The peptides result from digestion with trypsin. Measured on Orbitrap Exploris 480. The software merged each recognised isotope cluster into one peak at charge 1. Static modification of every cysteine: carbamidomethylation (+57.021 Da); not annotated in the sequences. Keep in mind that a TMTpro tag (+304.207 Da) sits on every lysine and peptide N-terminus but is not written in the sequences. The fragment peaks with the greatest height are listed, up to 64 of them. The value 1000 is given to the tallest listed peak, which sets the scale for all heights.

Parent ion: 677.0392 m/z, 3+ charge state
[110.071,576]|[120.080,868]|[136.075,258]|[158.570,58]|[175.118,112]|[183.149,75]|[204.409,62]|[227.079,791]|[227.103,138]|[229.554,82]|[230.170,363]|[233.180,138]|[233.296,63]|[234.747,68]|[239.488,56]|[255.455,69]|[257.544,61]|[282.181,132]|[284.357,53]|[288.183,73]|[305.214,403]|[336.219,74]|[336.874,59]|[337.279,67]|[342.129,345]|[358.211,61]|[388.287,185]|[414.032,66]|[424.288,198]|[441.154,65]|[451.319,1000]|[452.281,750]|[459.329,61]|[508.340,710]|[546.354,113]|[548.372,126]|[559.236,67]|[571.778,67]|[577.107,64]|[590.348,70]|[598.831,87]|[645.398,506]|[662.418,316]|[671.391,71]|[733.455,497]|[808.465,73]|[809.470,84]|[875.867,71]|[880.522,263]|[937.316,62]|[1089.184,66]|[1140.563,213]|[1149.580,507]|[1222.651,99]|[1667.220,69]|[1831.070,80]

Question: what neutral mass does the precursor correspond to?
(m/z − 1.00728) × 3 = 2028.096 Da.

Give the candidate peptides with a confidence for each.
{"FPLAFPEDYHGK": "99%"}

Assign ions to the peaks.
110.07 → imm. H
120.08 → imm. F
136.08 → imm. Y
227.10 → PE internal
282.18 → PLA internal
305.21 → intact tag
342.13 → PED internal
424.29 → a1
451.32 → y1
452.28 → b1
508.34 → y2
645.40 → y3
662.42 → b3
733.46 → b4
808.47 → y4
880.52 → b5
1149.58 → y7

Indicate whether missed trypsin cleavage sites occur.
None present.